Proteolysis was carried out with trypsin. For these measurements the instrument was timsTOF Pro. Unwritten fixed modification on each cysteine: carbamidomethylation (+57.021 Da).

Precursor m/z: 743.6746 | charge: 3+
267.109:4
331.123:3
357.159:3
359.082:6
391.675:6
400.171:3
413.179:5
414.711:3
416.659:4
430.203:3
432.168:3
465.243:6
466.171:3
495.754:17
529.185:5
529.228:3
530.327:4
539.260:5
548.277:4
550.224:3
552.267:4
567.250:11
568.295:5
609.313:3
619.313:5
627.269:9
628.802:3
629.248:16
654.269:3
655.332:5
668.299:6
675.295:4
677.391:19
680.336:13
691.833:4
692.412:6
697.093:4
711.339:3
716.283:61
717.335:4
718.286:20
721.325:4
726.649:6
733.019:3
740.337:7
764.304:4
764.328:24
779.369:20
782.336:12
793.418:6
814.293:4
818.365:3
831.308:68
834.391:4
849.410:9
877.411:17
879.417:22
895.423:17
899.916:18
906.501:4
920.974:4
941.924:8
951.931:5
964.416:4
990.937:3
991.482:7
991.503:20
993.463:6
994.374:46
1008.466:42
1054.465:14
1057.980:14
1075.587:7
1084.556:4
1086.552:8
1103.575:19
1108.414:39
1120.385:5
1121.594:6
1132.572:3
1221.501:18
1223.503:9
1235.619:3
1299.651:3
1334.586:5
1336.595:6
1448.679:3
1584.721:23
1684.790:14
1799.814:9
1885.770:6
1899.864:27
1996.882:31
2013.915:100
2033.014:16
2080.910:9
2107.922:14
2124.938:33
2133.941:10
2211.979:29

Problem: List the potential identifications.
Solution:
1. NTNTDVHLLLNYDSCYMR (prob. 99%)

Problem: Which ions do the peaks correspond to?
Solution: 629.248 y4, 716.283 y5, 831.308 y6, 994.374 y7, 1108.414 y8, 1221.501 y9, 1334.586 y10, 1584.721 y12, 899.916 y14 2+, 1899.864 y15, 2013.915 y16, 1057.980 y17 2+, 782.336 b7, 391.675 b7 2+, 895.423 b8, 1121.594 b10, 1235.619 b11, 814.293 y6-NH3, 941.924 y15-NH3 2+, 1996.882 y16-NH3, 413.179 b4-H2O, 529.185 b5-NH3, 627.269 b6-H2O, 764.328 b7-H2O, 877.411 b8-H2O, 991.482 b9-NH3, 495.754 b9-H2O 2+, 1103.575 b10-H2O, 609.313 b11-H2O 2+, 331.123 internal-NTD, 432.168 internal-TNTD, 465.243 internal-DVHL

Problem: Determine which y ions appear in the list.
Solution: y4, y5, y6, y7, y8, y9, y10, y12, y14, y15, y16 and y17.

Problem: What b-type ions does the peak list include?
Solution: b7, b8, b10 and b11.